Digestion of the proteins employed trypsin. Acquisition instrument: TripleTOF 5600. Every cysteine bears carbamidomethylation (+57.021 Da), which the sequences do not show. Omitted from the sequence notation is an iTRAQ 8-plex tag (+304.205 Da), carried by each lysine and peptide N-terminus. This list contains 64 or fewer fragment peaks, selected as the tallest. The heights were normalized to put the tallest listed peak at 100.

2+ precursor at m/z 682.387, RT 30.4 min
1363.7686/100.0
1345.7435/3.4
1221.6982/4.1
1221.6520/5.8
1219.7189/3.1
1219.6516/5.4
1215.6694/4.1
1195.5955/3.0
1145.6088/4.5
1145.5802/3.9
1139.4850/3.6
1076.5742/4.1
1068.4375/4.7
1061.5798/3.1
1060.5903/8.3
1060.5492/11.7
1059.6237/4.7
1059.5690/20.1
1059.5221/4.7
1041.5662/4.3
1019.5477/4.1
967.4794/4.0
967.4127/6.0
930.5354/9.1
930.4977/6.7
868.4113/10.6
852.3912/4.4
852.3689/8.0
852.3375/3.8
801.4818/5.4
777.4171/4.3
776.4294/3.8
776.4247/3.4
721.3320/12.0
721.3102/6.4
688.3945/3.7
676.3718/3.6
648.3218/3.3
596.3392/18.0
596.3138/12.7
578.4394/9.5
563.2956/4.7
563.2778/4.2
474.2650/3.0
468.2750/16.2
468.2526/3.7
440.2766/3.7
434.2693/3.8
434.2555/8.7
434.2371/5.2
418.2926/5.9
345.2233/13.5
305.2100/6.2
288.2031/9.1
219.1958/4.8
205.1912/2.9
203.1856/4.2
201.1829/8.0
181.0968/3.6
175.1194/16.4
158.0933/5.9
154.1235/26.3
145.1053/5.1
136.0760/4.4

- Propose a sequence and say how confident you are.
  EELTLEGIR
Probability correct: 0.99

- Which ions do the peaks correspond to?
  158.0933 y1-NH3
175.1194 y1
288.2031 y2
305.2100 cleaved tag
345.2233 y3
434.2555 b1
474.2650 y4
563.2956 b2
676.3718 b3
688.3945 y6
777.4171 b4
801.4818 y7
930.5354 y8
1019.5477 b6
1076.5742 b7
1363.7686 p

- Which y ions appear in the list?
  y1, y2, y3, y4, y6, y7 and y8.

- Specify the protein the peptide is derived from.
  RNA helicase (EIF4A1, A0ABI7YAL9), residues 240 to 248.

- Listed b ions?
  b1, b2, b3, b4, b6 and b7.